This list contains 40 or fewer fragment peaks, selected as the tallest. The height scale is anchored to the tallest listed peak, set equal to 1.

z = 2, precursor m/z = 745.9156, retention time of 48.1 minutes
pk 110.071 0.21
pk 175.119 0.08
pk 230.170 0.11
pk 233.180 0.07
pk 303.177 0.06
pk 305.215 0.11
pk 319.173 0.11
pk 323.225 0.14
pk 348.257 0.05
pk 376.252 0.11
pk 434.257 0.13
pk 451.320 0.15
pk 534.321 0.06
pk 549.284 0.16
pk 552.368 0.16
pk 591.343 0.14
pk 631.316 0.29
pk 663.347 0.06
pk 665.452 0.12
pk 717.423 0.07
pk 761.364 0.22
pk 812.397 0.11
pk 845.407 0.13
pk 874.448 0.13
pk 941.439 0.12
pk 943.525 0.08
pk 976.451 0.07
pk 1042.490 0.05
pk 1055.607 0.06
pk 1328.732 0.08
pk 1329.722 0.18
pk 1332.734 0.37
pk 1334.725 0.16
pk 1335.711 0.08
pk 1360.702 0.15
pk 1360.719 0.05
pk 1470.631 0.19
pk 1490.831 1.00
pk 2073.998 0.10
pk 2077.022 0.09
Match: (tmtpro)-ALGVAVGGGADGSR (0.60) or (tmtpro)-ELGVQAGQTQR (0.15) or something else (0.25)
Observed mass: 1489.817 Da
Fragment annotation under the best match: 1490.831 [precursor+], 549.284 [y13-H2O++], 305.215 [whole tag], 376.252 [b1+], 319.173 [y3+], 175.119 [y1+], 348.257 [a1+]

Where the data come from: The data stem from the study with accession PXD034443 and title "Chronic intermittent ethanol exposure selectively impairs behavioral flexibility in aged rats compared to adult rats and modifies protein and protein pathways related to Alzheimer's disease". The material is from Rattus norvegicus. Recorded for this sample: material: hippocampus; time: aged (70 weeks old at start); tmt mix: ethanol gavage and water gavage rats; fraction: 4. Cleaved with trypsin. Instrument: Q Exactive HF.